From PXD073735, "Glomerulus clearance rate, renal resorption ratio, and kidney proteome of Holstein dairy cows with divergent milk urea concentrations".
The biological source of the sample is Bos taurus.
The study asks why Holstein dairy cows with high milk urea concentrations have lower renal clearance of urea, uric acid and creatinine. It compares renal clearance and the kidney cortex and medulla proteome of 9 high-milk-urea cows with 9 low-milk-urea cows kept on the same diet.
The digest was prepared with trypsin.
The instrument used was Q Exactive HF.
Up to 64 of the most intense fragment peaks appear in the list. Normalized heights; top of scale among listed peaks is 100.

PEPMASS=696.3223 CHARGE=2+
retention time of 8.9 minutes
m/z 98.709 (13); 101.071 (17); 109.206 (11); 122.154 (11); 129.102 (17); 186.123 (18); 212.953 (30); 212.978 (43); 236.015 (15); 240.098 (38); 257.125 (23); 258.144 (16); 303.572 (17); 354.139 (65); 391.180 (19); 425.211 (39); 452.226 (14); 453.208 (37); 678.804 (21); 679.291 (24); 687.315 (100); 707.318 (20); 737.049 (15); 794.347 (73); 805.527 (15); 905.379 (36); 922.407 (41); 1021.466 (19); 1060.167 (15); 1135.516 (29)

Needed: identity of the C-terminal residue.
K = lysine.

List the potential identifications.
QQNVQSTSQDEK
How sure: 0.99

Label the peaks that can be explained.
* 687.315 = prec-H2O++
* 794.347 = y7+
* 354.139 = b3-NH3+
* 922.407 = y8+
* 240.098 = b2-NH3+
* 453.208 = b4-NH3+
* 905.379 = y8-NH3+
* 1135.516 = y10+
* 257.125 = b2+
* 707.318 = y6+
* 1021.466 = y9+
* 391.180 = y3+
* 101.071 = a1+
* 129.102 = y1-H2O+
* 258.144 = y2-H2O+
* 452.226 = b4-H2O+

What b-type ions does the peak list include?
b2.

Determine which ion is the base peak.
Peak m/z 687.315 -> prec-H2O++: the whole peptide after loss of water.